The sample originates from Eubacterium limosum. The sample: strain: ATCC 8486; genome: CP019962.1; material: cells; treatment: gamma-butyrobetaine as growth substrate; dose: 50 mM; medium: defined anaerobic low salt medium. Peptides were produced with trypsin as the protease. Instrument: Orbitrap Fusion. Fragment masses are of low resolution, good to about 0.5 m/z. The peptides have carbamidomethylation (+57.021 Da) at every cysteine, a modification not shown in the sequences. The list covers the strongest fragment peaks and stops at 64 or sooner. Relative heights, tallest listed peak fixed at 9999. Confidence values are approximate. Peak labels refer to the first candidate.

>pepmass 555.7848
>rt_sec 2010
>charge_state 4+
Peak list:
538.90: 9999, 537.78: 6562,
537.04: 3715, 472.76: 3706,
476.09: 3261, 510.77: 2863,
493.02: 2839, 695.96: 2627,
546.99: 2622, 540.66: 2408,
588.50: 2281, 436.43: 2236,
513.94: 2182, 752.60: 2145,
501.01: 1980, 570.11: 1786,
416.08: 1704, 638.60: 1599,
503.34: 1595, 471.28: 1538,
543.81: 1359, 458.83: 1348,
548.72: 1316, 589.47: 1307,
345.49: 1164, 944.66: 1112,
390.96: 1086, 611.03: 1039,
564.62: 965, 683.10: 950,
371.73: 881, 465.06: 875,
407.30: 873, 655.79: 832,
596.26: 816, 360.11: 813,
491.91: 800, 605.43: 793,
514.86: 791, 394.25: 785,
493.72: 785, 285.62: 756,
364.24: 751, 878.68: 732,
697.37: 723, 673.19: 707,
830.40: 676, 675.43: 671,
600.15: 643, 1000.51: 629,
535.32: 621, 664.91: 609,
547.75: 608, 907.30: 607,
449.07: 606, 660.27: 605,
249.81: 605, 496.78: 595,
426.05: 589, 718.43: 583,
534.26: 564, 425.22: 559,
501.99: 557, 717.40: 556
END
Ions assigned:
mz,ion
285.62,b4++
360.11,y3
364.24,y6++
407.30,b3
416.08,b6++
436.43,y8++
472.76,b7++
491.91,y9-H2O++
501.01,y9++
596.26,y5
611.03,b9++
675.43,b10++
695.96,y12++
717.40,b5
752.60,y13++
830.40,b6
944.66,b7
1000.51,y9
Interpretation: RLHYFLNYIEGSMHVGQR (high)
Elemental formula: C100H150N30O26S
Monoisotopic mass: 2219.1058 Da
Intensity explained: 25%
Cleavages seen: 10 of 17
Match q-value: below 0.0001